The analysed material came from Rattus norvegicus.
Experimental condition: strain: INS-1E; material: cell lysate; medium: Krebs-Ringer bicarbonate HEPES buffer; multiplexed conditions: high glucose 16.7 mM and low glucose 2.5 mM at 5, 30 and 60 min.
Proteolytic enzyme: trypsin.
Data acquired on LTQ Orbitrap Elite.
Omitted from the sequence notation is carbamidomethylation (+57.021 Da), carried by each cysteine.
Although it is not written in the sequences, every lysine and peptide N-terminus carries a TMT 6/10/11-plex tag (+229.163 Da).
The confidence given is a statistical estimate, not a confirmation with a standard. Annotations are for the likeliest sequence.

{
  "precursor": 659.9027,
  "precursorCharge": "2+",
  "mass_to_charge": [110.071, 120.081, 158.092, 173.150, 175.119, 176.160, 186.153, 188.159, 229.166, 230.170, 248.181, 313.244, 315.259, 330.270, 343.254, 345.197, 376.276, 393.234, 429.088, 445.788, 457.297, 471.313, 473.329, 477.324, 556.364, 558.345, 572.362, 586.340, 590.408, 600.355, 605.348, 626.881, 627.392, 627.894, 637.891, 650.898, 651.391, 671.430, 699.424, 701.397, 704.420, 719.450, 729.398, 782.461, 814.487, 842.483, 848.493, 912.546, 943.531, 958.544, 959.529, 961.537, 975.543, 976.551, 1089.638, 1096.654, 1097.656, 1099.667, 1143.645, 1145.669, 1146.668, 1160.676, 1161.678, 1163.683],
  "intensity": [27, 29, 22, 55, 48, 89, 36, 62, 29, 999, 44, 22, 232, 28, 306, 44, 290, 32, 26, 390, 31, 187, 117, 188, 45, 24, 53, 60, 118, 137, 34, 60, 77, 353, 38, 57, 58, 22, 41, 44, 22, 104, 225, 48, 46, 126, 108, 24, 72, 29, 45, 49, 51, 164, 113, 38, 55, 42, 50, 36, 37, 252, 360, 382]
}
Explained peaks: 230.17 cleaved tag, 315.26 a1, 343.25 b1, 376.28 y1, 471.31 b2, 477.32 y2, 572.36 a3, 590.41 y3, 600.36 b3, 650.90 precursor-H2O 2+, 651.39 precursor-NH3 2+, 719.45 y4, 729.40 b4, 814.49 a5, 842.48 b5, 848.49 y5, 943.53 b6, 958.54 y6-H2O, 959.53 y6-NH3, 976.55 y6
Top hit: LQEEITK (0.98)
PTMs: only the fixed ones
Calculated mass: 1317.7910 Da
Bond coverage: 6 of 6
Neutral mass: 1317.791 Da
Order not shown by the fragments: none